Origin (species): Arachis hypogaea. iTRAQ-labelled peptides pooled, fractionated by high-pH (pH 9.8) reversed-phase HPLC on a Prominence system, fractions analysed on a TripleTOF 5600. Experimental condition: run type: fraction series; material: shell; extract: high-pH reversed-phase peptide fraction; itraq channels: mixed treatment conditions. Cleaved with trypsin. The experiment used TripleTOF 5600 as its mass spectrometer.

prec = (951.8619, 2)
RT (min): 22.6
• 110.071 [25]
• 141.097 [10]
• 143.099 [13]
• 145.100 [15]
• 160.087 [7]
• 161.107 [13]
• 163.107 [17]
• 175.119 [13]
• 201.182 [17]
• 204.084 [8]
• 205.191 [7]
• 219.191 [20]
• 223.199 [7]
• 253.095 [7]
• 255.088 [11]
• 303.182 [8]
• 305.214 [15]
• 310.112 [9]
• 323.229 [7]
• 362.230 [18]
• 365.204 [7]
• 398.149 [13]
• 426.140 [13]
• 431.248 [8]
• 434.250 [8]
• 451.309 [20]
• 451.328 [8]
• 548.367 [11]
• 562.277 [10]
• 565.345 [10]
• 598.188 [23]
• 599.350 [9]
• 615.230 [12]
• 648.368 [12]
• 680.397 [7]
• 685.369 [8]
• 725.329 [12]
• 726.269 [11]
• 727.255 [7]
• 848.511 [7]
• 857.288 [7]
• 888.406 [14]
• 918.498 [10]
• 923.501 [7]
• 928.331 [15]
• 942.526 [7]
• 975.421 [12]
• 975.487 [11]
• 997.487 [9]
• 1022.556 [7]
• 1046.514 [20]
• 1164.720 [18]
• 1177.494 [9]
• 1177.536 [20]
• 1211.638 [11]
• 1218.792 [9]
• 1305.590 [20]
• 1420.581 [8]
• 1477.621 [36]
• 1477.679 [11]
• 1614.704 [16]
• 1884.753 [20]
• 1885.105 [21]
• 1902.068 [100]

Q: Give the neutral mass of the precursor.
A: It is 1901.709 Da, since (m/z − 1.00728) × 2 gives that value.

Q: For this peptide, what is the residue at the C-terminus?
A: R (arginine).

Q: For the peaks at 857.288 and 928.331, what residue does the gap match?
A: The step is 71.043; alanine (A) has residue mass 71.037 and matches it.

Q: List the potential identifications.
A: (+42.01)-MDHGDQMASYYMQQR
Conf.: 99%

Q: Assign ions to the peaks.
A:
110.071,H immonium
175.119,y1
303.182,y2
310.112,internal DHG
398.149,a3
426.140,b3
562.277,y4
598.188,b5
725.329,y5
857.288,b7
888.406,y6
928.331,b8
975.421,y7
1177.494,y9
1305.590,y10
1420.581,y11
1477.621,y12
1614.704,y13